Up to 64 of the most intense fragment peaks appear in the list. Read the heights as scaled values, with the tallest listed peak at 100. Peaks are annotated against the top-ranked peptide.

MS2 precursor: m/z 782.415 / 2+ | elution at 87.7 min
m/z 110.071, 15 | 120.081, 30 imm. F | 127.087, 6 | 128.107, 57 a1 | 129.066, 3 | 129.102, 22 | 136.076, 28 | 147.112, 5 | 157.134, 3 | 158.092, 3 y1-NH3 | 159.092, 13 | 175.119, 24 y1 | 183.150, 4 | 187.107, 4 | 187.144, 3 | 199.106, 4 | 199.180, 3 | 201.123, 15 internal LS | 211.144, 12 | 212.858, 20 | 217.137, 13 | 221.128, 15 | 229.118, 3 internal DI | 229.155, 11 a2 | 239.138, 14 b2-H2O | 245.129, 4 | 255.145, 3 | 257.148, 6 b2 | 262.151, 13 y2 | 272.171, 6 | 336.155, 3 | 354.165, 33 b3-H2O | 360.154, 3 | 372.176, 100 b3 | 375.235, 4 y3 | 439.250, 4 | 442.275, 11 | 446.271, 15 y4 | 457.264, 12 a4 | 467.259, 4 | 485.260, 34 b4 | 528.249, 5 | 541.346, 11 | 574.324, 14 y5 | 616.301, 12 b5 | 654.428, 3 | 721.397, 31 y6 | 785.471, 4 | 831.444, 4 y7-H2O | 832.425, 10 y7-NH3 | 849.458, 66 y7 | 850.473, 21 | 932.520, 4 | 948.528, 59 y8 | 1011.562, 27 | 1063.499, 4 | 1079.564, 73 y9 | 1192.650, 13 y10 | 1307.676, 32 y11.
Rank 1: (+42.01)-LTDIMVQFQALSR [probable, 85%]
Molecular formula: C69H114N18O21S | Monoisotopic mass: 1562.8127 Da | Explained intensity: 70% | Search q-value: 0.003 | Organism: Dreissena polymorpha | Precursor neutral mass: 1562.815 Da

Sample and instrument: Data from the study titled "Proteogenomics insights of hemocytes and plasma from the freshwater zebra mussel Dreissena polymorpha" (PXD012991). The sample was sourced from Dreissena polymorpha. The digest was prepared with trypsin. These spectra were measured on Q Exactive.